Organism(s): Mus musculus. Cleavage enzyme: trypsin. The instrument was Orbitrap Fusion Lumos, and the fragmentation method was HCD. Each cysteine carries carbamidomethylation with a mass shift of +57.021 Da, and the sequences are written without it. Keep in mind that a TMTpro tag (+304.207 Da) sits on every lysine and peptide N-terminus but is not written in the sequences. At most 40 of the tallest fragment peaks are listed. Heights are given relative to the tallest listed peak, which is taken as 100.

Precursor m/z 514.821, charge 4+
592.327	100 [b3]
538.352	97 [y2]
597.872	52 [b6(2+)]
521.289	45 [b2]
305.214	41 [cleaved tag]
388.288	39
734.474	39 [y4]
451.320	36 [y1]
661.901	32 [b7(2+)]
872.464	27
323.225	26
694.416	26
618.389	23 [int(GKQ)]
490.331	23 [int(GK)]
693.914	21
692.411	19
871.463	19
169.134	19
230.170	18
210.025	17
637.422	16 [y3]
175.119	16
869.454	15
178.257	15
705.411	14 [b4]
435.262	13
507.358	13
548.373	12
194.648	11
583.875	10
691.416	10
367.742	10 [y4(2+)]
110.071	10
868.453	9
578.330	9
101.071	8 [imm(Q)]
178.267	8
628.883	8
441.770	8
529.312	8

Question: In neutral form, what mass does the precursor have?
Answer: Taking the proton mass 1.00728 off the m/z and then multiplying by 4 gives 2055.255 Da.

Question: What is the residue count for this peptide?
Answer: Peptide length = 11 residues.

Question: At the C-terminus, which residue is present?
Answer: K, lysine.

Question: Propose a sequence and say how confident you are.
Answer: TDALGKQPVSK
Estimated probability: 99%
Also possible: nothing close

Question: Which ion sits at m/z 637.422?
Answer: The ion at m/z 637.422 is y3, corresponding to the last 3 residues (VSK), charge 1+.

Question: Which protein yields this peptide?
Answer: ATP synthase mitochondrial F1 complex assembly factor 1 (Atpaf1, Q811I0), residues 122 to 132.

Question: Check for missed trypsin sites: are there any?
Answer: Number missed: 1, directly after K6.

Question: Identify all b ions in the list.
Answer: b2, b3, b4, b6 and b7.